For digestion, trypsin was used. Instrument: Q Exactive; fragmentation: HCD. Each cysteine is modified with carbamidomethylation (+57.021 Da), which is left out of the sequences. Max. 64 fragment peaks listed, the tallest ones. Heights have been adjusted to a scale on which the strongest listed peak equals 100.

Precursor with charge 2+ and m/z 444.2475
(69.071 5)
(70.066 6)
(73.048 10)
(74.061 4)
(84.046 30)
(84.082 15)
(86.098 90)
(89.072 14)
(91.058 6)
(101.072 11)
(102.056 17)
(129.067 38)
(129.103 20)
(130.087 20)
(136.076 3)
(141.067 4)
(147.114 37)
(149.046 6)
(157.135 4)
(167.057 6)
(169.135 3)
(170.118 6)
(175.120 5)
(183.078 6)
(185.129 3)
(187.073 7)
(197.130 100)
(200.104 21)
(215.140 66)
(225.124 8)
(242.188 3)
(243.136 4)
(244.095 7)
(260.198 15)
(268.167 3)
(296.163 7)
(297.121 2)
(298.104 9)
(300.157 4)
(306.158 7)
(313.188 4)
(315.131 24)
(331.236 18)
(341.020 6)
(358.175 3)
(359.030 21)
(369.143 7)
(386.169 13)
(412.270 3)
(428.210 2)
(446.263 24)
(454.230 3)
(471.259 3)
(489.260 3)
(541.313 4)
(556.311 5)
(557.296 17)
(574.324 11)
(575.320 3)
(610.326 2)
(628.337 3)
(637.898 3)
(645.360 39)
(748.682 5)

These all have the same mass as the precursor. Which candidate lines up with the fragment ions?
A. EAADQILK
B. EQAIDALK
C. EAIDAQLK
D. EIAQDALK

The answer is D. The b and y ion matches total 2 for A, 4 for B, 3 for C and 7 for D.

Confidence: 99%
What each peak is: [(86.098, "imm(L/I)"), (215.140, "a2"), (645.360, "y6"), (147.114, "y1"), (84.046, "imm(E-H2O)"), (315.131, "internal AQD"), (446.263, "y4"), (200.104, "internal AQ"), (129.103, "y1-H2O"), (130.087, "y1-NH3"), (331.236, "y3"), (102.056, "a1"), (557.296, "y5-NH3"), (260.198, "y2"), (84.082, "imm(K-NH3)"), (386.169, "internal AQDA"), (574.324, "y5"), (101.072, "imm(Q)"), (225.124, "b2-H2O"), (187.073, "internal DA"), (296.163, "b3-H2O"), (244.095, "internal QD"), (556.311, "y5-H2O"), (313.188, "internal IAQ"), (300.157, "internal DAL"), (157.135, "internal IA-CO"), (243.136, "b2"), (242.188, "y2-H2O"), (185.129, "internal IA"), (628.337, "y6-NH3")]